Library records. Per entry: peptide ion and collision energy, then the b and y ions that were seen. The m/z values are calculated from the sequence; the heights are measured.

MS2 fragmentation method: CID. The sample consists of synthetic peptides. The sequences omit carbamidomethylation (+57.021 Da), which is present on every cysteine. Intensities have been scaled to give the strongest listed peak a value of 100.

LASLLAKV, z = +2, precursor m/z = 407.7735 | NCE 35
118.086 3 (y1), 185.128 36 (b2), 246.181 8 (y2), 272.160 7 (b3), 315.713 3 (y6++), 317.218 20 (y3), 349.234 41 (b7++), 351.231 1 (y7++),
385.245 13 (b4), 430.302 28 (y4), 498.329 13 (b5), 543.386 10 (y5), 569.366 17 (b6), 630.419 100 (y6), 697.461 37 (b7), 701.456 9 (y7)

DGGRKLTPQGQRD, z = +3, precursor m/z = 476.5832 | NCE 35
314.182 6 (b6++), 350.672 100 (y6++), 364.706 14 (b7++), 401.196 8 (y7++), 413.233 3 (b8++), 418.204 6 (y3), 457.738 3 (y8++), 603.284 11 (y5),
627.357 6 (b6), 628.347 3 (y11++), 700.337 33 (y6), 728.405 22 (b7), 801.385 3 (y7)

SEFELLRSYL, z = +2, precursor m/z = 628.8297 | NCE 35
217.082 4 (b2), 295.165 8 (y2), 364.150 4 (b3), 382.197 5 (y3), 382.737 4 (y6++), 438.235 4 (b7++), 481.751 4 (b8++), 493.193 8 (b4),
520.792 10 (y8++), 538.298 22 (y4), 563.282 100 (b9++), 585.314 10 (y9++), 606.277 29 (b5), 651.382 15 (y5), 719.361 12 (b6), 764.466 6 (y6),
875.462 19 (b7), 893.509 5 (y7), 962.494 15 (b8), 1040.578 9 (y8), 1125.557 14 (b9)

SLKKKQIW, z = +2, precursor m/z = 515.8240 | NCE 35
201.123 5 (b2), 205.097 14 (y1), 318.181 7 (y2), 329.218 4 (b3), 357.237 5 (b6++), 413.779 100 (b7++), 415.766 44 (y6++), 446.240 3 (y3),
457.313 7 (b4), 472.308 6 (y7++), 574.335 10 (y4), 585.408 7 (b5), 702.430 25 (y5), 713.467 7 (b6), 826.551 18 (b7), 830.525 16 (y6)

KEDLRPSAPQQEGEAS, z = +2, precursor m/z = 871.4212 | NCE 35
258.145 2 (b2), 373.172 25 (b3), 486.256 3 (b4), 492.194 2 (y5), 497.769 3 (b9++), 561.799 2 (b10++), 620.252 4 (y6), 625.828 9 (b11++),
642.357 44 (b5), 690.349 35 (b12++), 718.860 13 (b13++), 739.410 2 (b6), 742.852 2 (y14++), 748.311 2 (y7), 783.381 76 (b14++), 807.374 5 (y15++),
818.900 100 (b15++), 826.442 5 (b7), 845.364 45 (y8), 897.479 49 (b8), 916.401 7 (y9), 994.532 4 (b9), 1100.485 34 (y11), 1122.590 19 (b10),
1250.649 14 (b11), 1256.587 9 (y12), 1369.671 68 (y13), 1379.691 5 (b12), 1436.713 1 (b13), 1484.698 9 (y14), 1613.740 5 (y15)

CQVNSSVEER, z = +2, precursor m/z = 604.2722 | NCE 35
175.119 5 (y1), 289.096 40 (b2), 304.162 18 (y2), 388.165 35 (b3), 433.204 21 (y3), 460.228 2 (y8++), 502.208 12 (b4), 524.257 4 (y9++),
532.273 24 (y4), 589.240 20 (b5), 619.305 38 (y5), 706.337 34 (y6), 775.340 7 (b7), 820.380 100 (y7), 904.383 6 (b8), 919.448 71 (y8),
1033.426 3 (b9)

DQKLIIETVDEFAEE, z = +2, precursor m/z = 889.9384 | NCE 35
277.103 7 (y2), 348.140 10 (y3), 372.188 4 (b3), 485.272 15 (b4), 495.209 15 (y4), 578.316 2 (b10++), 598.356 60 (b5), 624.251 7 (y5),
642.838 12 (b11++), 711.440 75 (b6), 716.372 6 (b12++), 739.278 31 (y6), 751.891 18 (b13++), 768.396 7 (y13++), 816.412 100 (b14++), 832.425 13 (y14++),
838.346 27 (y7), 840.483 59 (b7), 939.394 45 (y8), 941.530 13 (b8), 1040.599 35 (b9), 1068.437 67 (y9), 1155.626 17 (b10), 1181.521 76 (y10),
1284.668 23 (b11), 1294.605 10 (y11), 1407.689 5 (y12), 1431.737 28 (b12), 1502.774 36 (b13), 1535.784 9 (y13)

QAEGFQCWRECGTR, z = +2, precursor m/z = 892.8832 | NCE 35
333.188 2 (y3), 493.219 16 (y4), 562.740 2 (y8++), 622.261 9 (y5), 626.769 2 (y9++), 661.294 1 (b6), 700.303 2 (y10++), 728.814 100 (y11++),
778.362 2 (y6), 793.335 8 (y12++), 805.827 3 (b13++), 821.325 2 (b7), 828.854 7 (y13++), 964.442 2 (y7), 1124.472 2 (y8), 1163.505 4 (b9),
1292.548 11 (b10), 1509.600 1 (b12), 1610.647 4 (b13)

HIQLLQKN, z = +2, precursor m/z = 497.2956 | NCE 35
246.650 3 (b4++), 251.150 44 (b2), 251.653 4 (y4++), 261.156 14 (y2), 303.192 3 (b5++), 367.221 3 (b6++), 372.224 9 (y6++), 379.209 9 (b3),
389.214 13 (y3), 428.766 10 (y7++), 431.269 15 (b7++), 492.293 5 (b4), 605.377 55 (b5), 615.382 13 (y5), 733.436 100 (b6), 743.441 50 (y6),
856.525 17 (y7), 861.531 20 (b7)

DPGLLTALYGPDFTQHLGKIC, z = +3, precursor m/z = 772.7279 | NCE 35
270.108 5 (b3), 292.133 3 (y2), 383.193 10 (b4), 420.228 1 (y3), 477.249 5 (y4), 478.753 2 (y8++), 496.277 15 (b5), 552.287 6 (y9++),
590.333 3 (y5), 597.324 14 (b6), 609.800 3 (y10++), 658.327 19 (y11++), 668.361 12 (b7), 686.838 59 (y12++), 727.392 7 (y6), 781.445 18 (b8),
824.911 29 (y14++), 855.451 2 (y7), 860.430 41 (y15++), 863.925 2 (b16++), 910.954 44 (y16++), 920.467 4 (b17++), 944.509 34 (b9), 948.978 4 (b18++),
956.498 4 (y8), 967.496 100 (y17++), 1001.530 9 (b10), 1013.026 3 (b19++), 1024.038 4 (y18++), 1052.548 9 (y19++), 1069.568 8 (b20++), 1101.075 1 (y20++),
1103.567 3 (y9), 1372.668 2 (y12)

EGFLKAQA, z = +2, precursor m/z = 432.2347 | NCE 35
187.071 2 (b2), 218.114 11 (y2), 288.163 3 (b5++), 289.151 18 (y3), 323.682 4 (b6++), 334.140 5 (b3), 339.203 10 (y6++), 387.711 13 (b7++),
417.246 100 (y4), 447.224 2 (b4), 530.330 15 (y5), 646.356 2 (b6), 677.398 3 (y6), 774.414 2 (b7)